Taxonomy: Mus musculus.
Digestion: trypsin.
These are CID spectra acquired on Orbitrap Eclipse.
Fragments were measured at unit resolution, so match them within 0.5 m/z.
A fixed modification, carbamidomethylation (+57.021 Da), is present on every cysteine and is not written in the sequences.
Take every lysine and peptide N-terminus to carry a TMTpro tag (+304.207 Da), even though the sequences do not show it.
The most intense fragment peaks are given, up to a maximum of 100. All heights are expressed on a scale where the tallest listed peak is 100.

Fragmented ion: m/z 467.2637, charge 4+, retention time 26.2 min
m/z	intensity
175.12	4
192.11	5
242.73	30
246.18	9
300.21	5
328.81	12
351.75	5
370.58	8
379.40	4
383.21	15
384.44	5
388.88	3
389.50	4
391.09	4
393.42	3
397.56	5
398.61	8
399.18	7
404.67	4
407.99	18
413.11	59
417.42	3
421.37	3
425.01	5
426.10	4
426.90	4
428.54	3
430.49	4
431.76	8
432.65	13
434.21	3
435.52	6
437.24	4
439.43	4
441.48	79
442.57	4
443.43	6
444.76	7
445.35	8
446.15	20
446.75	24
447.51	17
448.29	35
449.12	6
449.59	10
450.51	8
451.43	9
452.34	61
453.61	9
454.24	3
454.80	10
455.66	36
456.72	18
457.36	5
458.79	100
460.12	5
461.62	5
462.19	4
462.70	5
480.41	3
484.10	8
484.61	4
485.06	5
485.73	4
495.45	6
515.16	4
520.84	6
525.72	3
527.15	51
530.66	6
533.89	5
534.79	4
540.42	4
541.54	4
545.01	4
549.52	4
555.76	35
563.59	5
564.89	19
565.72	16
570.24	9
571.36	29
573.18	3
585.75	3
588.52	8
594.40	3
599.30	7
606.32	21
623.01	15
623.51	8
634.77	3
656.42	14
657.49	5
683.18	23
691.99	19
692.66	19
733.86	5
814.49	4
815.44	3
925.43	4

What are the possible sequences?
1. SKVEGTGDTHAR (very high)

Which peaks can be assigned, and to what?
175.12 → y1
246.18 → y2
383.21 → y3
242.73 → y4^2
599.30 → y5
656.42 → y6
328.81 → y6^2
814.49 → y8
407.99 → y8^2
413.11 → b2^2
527.15 → b4^2
555.76 → b5^2
606.32 → b6^2
691.99 → b8^2
564.89 → b11^3
683.18 → b8-H2O^2
657.49 → y6+i

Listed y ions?
y1, y2, y3, y4, y5, y6 and y8.

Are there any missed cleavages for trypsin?
Number missed: 1, directly after K2.

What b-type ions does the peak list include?
b2, b4, b5, b6, b8 and b11.

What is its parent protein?
Synemin (Synm, Q70IV5), residues 450 to 461.